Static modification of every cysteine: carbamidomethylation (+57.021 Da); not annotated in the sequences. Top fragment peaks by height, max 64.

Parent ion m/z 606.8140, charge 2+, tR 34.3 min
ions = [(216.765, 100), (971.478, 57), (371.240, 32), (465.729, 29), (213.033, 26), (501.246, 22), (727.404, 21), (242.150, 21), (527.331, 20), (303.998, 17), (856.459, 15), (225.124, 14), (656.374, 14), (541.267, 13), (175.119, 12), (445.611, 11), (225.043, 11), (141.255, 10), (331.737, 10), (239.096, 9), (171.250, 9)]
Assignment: LQDEAEGVPVR (0.99)
Modified residues: none
Error: -1.0 ppm
Explained intensity: 46%
Cleavages seen: 7 of 10
Protein: Regulator of G-protein signaling 6 (rgs6, Q38JL1)
Measured neutral mass: 1211.613 Da
Order taken from the database: L1-Q2, G7-V8, P9-V10
Matched peaks:
175.119	y1
225.124	b2-NH3
242.150	b2
371.240	y3
527.331	y5
541.267	y10-H2O++
656.374	y6
727.404	y7
856.459	y8
971.478	y9

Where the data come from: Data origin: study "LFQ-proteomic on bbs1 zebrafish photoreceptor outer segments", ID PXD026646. Sample from Danio rerio. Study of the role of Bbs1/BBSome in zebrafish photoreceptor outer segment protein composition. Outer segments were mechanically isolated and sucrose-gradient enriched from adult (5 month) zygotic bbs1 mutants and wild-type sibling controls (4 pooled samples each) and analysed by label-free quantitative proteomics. Recorded for this sample: material: photoreceptor outer segments (retina); genotype: bbs1 knockout; time: adult, 5 months; extract: sucrose gradient enriched outer segments. The peptides result from digestion with trypsin. The spectra come from Q Exactive HF, and fragmentation was by HCD.